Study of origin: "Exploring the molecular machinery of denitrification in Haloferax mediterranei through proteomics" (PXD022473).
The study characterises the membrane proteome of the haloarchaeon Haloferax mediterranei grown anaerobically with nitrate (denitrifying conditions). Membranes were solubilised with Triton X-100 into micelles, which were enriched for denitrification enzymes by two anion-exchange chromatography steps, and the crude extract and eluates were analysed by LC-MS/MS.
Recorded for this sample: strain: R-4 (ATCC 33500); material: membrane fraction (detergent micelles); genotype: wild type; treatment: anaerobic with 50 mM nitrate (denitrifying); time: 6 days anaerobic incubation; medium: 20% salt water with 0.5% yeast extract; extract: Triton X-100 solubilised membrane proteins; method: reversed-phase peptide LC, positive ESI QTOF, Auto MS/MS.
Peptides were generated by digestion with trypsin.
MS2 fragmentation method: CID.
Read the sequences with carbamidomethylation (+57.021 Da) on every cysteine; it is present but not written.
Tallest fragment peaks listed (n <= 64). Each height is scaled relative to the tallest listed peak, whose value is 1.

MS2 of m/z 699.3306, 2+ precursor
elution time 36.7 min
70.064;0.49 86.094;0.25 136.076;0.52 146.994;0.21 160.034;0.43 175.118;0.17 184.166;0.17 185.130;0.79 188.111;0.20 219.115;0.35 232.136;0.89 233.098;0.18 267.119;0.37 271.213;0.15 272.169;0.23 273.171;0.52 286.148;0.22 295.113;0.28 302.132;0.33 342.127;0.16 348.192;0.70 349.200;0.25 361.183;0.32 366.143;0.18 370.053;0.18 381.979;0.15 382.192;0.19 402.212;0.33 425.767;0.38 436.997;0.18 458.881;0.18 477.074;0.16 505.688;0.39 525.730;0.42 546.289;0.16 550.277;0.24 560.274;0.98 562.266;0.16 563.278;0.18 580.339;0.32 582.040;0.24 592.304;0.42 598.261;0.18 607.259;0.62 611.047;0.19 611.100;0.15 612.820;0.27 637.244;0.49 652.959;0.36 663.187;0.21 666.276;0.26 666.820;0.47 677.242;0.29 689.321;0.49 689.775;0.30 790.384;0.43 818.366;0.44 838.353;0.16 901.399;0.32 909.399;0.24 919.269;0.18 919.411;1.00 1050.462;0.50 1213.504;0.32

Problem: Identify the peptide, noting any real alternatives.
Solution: LAYMTEEAQEGR - strong

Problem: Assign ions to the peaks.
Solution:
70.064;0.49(?) 86.094;0.25(imm. L/I) 136.076;0.52(imm. Y) 146.994;0.21(?) 160.034;0.43(?) 175.118;0.17(y1) 184.166;0.17(?) 185.130;0.79(b2) 188.111;0.20(?) 219.115;0.35(?) 232.136;0.89(y2) 233.098;0.18(?) 267.119;0.37(?) 271.213;0.15(?) 272.169;0.23(?) 273.171;0.52(?) 286.148;0.22(?) 295.113;0.28(YM internal) 302.132;0.33(?) 342.127;0.16(?) 348.192;0.70(b3) 349.200;0.25(?) 361.183;0.32(y3) 366.143;0.18(?) 370.053;0.18(?) 381.979;0.15(?) 382.192;0.19(?) 402.212;0.33(?) 425.767;0.38(?) 436.997;0.18(?) 458.881;0.18(?) 477.074;0.16(?) 505.688;0.39(?) 525.730;0.42(y9^2) 546.289;0.16(?) 550.277;0.24(?) 560.274;0.98(y5) 562.266;0.16(b5-H2O) 563.278;0.18(?) 580.339;0.32(?) 582.040;0.24(?) 592.304;0.42(?) 598.261;0.18(y10-H2O^2) 607.259;0.62(y10^2) 611.047;0.19(?) 611.100;0.15(?) 612.820;0.27(?) 637.244;0.49(?) 652.959;0.36(?) 663.187;0.21(?) 666.276;0.26(?) 666.820;0.47(?) 677.242;0.29(?) 689.321;0.49(y6) 689.775;0.30(?) 790.384;0.43(?) 818.366;0.44(y7) 838.353;0.16(b7) 901.399;0.32(y8-H2O) 909.399;0.24(b8) 919.269;0.18(?) 919.411;1.00(y8) 1050.462;0.50(y9) 1213.504;0.32(y10)

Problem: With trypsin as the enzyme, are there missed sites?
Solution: There are none.

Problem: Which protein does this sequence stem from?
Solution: 1,4-dihydroxy-2-naphthoyl-CoA synthase (menB, I3R4S7), residues 276 to 287.

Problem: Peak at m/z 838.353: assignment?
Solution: The annotation at m/z 838.353 is b7, which stands for the first 7 residues (LAYMTEE), charge 1+.